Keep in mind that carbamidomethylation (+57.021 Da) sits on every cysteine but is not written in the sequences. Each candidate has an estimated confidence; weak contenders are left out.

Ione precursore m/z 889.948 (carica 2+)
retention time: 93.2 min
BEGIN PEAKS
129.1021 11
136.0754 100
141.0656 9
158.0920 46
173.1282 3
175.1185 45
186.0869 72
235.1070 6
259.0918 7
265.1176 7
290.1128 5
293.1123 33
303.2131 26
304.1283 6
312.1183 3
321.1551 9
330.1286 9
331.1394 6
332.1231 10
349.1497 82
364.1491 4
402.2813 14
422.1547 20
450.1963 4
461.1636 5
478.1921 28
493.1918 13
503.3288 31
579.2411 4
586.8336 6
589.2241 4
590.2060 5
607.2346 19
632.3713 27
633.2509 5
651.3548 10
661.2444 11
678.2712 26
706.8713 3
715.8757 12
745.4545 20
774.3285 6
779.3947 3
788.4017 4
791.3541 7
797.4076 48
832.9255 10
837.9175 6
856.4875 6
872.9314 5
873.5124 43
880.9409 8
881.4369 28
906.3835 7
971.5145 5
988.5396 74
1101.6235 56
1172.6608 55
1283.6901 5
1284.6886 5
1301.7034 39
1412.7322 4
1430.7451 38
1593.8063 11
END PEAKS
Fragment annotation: 136.0754 imm Y, 158.0920 a_2, 175.1185 y_1, 186.0869 b_2, 235.1070 int(AY), 259.0918 int(EE), 265.1176 int(YE-CO), 293.1123 int(YE), 303.2131 y_2, 312.1183 int(EEA-H2O), 321.1551 a_3, 330.1286 int(EEA), 331.1394 b_3-H2O, 332.1231 b_3-NH3, 349.1497 b_3, 364.1491 int(AYE), 402.2813 y_3, 422.1547 int(YEE), 450.1963 a_4, 461.1636 b_4-NH3, 478.1921 b_4, 493.1918 int(AYEE), 503.3288 y_4, 579.2411 a_5, 586.8336 y_10++, 589.2241 b_5-H2O, 590.2060 b_5-NH3, 607.2346 b_5, 632.3713 y_5, 651.3548 y_11++, 661.2444 b_6-NH3, 678.2712 b_6, 706.8713 y_12-H2O++, 715.8757 y_12++, 745.4545 y_6, 774.3285 b_7-NH3, 788.4017 y_13-H2O++, 791.3541 b_7, 797.4076 y_13++, 832.9255 y_14++, 856.4875 y_7-NH3, 873.5124 y_7, 880.9409 p-H2O++, 881.4369 p-NH3++, 906.3835 b_8, 971.5145 y_8-NH3, 988.5396 y_8, 1101.6235 y_9, 1172.6608 y_10, 1283.6901 y_11-H2O, 1284.6886 y_11-H2O iso1, 1301.7034 y_11, 1412.7322 y_12-H2O, 1430.7451 y_12, 1593.8063 y_13
Top hit: NAYEEALDQLETVKR (prob. 0.99)
Elemental formula: C76H123N21O28; Share of listed intensity explained: 96%; Organism: Homo sapiens

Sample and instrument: The specimen is from Homo sapiens. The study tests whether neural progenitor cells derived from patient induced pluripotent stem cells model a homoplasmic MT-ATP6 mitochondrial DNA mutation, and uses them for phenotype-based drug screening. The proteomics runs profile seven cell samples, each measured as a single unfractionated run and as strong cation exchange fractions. Peptides were generated by digestion with trypsin. The method of fragmentation was HCD.